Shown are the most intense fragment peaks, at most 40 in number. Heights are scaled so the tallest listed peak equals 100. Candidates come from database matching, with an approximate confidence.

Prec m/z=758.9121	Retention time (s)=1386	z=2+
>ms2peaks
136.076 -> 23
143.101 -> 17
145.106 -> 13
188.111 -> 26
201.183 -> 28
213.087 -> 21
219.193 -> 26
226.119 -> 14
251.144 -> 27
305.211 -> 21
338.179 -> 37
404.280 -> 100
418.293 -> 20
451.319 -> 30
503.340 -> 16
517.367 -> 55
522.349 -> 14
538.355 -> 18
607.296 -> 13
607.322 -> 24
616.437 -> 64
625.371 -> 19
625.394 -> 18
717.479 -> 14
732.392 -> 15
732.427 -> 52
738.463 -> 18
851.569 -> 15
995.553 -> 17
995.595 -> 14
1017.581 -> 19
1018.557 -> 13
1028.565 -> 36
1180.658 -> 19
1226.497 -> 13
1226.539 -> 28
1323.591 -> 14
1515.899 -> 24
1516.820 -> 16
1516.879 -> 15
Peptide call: [iTRAQ8plex]-VVNDPQAELID (40%); else anything else (60%)
Measured neutral mass: 1515.810 Da
Peak assignments: 305.21 cleaved tag; 404.28 b1; 503.34 b2; 732.43 b4; 1028.57 b7; 1516.82 p

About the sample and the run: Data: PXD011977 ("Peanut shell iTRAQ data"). Source organism: Arachis hypogaea. Sample conditions: run type: fraction series; material: shell; extract: high-pH reversed-phase peptide fraction; itraq channels: mixed treatment conditions. Proteolytic enzyme: trypsin. MS used: TripleTOF 5600.